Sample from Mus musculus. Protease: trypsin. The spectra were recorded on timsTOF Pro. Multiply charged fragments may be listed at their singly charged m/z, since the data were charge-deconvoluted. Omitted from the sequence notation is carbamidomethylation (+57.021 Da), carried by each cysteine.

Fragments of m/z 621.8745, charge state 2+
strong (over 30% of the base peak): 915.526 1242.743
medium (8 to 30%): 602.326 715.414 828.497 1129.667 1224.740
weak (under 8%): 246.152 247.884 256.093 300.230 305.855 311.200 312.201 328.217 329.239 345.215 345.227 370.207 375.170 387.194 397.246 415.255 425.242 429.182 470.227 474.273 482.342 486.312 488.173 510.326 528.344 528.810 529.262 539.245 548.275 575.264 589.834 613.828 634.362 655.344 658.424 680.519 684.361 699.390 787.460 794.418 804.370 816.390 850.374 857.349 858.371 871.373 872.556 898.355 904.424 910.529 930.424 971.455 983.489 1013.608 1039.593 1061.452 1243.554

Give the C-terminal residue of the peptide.
Arginine, i.e. R.

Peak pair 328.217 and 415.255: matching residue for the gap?
Here the gap is 87.038, a match for serine (S) with its residue mass of 87.032.

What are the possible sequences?
LK[+86.0368]SIIQEVAR, 90%

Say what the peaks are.
1242.743  parent
915.526  y8
715.414  y6
602.326  y5
828.497  y7
1129.667  y9
328.217  b2
415.255  b3
528.344  b4
300.230  a2
345.227  y3
510.326  b4-18
397.246  b3-18
474.273  y4
246.152  y2
311.200  b2-17

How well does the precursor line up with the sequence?
Calculation gives m/z 621.8744, hence an error of +0.1 ppm.

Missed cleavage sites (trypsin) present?
It has none.

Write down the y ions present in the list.
y2, y3, y4, y5, y6, y7, y8 and y9.

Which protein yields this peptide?
Protein disulfide-isomerase TMX3 (Tmx3, Q8BXZ1), residues 269 to 278.